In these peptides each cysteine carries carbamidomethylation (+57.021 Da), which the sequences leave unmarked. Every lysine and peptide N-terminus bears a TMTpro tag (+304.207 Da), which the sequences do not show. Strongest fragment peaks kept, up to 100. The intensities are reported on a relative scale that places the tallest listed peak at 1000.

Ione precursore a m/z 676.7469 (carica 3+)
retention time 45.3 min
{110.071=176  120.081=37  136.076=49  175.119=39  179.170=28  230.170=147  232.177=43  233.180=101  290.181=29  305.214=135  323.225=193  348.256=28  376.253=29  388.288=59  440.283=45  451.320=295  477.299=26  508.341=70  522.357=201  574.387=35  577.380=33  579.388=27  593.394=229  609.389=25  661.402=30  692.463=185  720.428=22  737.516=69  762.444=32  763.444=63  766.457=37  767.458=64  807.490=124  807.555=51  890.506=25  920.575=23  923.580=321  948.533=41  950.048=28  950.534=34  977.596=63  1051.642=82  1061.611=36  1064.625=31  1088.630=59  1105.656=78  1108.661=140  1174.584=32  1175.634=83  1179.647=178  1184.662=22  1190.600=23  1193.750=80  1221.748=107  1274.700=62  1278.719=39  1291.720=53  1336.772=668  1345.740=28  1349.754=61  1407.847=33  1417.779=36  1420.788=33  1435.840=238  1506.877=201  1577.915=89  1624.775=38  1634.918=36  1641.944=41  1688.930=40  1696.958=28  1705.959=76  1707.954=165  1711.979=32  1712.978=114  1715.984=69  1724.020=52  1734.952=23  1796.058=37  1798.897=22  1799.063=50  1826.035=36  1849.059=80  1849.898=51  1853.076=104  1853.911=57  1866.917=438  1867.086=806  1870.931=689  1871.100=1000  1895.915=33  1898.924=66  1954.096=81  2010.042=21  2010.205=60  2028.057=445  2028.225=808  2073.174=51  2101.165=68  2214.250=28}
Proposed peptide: KADQGLDVAAK 99%
Chemical formula: C71[13C]21H157N17[15N]6O26; Monoisotopic mass: 2027.2197 Da; Share of listed intensity explained: 38%; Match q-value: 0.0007; From protein: Microtubule-associated protein 2 (Map2, P15146); Organism: Rattus norvegicus; Observed mass: 2027.219 Da; Stretches of unproven order: A2-D3
Fragment annotation: 2028.225 = precursor | 1336.772 = b7 | 923.580 = b3 | 451.320 = y1 | 1435.840 = b8 | 593.394 = y3 | 1506.877 = b9 | 522.357 = y2 | 692.463 = y4 | 1108.661 = b5 | 305.214 = whole tag | 807.490 = y5 | 1221.748 = b6 | 1577.915 = b10 | 1051.642 = b4 | 1193.750 = a6 | 1105.656 = y8 | 737.516 = b1 | 977.596 = y7 | 1274.700 = y10-NH3 | 1088.630 = y8-NH3 | 1291.720 = y10 | 1407.847 = a8 | 920.575 = y6

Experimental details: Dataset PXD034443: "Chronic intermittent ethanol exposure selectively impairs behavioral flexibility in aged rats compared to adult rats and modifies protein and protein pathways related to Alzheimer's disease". Sample origin: Rattus norvegicus. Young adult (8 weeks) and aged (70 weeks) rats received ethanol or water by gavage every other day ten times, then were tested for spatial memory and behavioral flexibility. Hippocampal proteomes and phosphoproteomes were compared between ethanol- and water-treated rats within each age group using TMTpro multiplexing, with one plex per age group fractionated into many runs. Sample details: material: hippocampus; time: aged (70 weeks old at start); tmt mix: ethanol gavage and water gavage rats; fraction: 6. Digestion was done with trypsin. Mass spectrometer: Q Exactive HF.